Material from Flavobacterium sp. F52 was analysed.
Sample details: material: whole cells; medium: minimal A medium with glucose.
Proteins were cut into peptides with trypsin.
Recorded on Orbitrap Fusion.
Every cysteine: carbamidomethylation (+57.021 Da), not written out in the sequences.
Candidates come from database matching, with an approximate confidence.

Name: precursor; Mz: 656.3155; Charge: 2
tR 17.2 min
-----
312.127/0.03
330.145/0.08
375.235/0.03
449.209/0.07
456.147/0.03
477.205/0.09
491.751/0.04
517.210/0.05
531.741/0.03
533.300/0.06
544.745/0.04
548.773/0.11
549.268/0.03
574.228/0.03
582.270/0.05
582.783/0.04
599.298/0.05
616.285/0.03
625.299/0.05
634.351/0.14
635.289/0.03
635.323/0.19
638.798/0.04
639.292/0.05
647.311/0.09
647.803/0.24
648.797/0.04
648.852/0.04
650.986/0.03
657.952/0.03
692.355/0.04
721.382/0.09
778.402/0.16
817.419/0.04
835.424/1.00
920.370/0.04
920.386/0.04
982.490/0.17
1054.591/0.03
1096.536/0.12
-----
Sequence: NTNFGGSTSAISR
ID confidence: confident
Elemental formula: C53H86N18O21 | Explained intensity: 74% | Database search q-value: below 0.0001 | Protein match: TonB-linked outer membrane protein, SusC/RagA family (SAMN02927916_3564, A0ABY0M307) | Observed mass: 1310.616 Da
Annotated peaks:
b3-H2O+ 312.127
b3+ 330.145
y3+ 375.235
b4+ 477.205
y10++ 491.751
b5-NH3+ 517.210
y5+ 533.300
y11++ 548.773
b6-NH3+ 574.228
y12++ 599.298
y6+ 634.351
precursor-H2O++ 647.311
precursor-NH3++ 647.803
y7+ 721.382
y8+ 778.402
y9-H2O+ 817.419
y9+ 835.424
b10-NH3+ 920.370
y10+ 982.490
y11+ 1096.536